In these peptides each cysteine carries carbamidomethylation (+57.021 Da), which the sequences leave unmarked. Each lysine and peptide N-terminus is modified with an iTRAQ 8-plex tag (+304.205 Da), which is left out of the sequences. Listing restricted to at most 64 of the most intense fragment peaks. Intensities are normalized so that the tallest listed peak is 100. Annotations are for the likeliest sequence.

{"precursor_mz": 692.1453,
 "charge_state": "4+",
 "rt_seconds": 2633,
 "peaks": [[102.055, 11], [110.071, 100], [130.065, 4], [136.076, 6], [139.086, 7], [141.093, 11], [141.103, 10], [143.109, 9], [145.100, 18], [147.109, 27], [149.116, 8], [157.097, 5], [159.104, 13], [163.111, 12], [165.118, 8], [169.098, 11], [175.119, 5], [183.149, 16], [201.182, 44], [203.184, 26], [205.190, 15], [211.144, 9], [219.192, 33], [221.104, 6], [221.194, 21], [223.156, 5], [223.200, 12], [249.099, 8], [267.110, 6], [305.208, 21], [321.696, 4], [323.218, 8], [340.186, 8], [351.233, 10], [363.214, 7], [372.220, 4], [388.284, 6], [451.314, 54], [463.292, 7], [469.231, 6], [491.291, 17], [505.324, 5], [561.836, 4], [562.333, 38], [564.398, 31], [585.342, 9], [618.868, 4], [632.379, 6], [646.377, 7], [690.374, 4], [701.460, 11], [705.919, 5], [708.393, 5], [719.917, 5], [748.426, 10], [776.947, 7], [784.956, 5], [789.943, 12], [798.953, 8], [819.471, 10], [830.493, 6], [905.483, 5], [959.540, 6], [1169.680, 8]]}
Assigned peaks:
- 451.314: y1
- 564.398: y2
- 701.460: y3
- 351.233: y3^2+
- 830.493: y4
- 959.540: y5
- 1169.680: y7
- 585.342: y7^2+
- 491.291: b1
- 562.333: b2
- 646.377: b6^2+
- 719.917: b7^2+
- 748.426: b8^2+
- 798.953: b9^2+
- 789.943: b9-H2O^2+
- 463.292: a1
- 141.103: PA-CO internal
- 169.098: PA internal
- 183.149: PL-CO internal
- 211.144: PL internal
- 249.099: EH-H2O internal
- 267.110: EH internal
- 340.186: PLE internal
- 469.231: PLEE internal
- 102.055: immonium E
- 110.071: immonium H
Sequence: WAEKPAFGTPLEEHLK
P(correct): 99%
Close rivals: nothing close
Elemental formula: C108[13C]21H201N30[15N]3O33
Error: -5.8 ppm
Intensity explained: 51%
Protein's organism: Capra hircus

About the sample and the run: The sample analysed here came from Capra hircus. Sample conditions: strain: Anhui white goat; material: ovary; itraq mix: prepubertal and pubertal ovaries. Enzyme used for proteolysis: trypsin. The mass spectrometer was Q Exactive HF.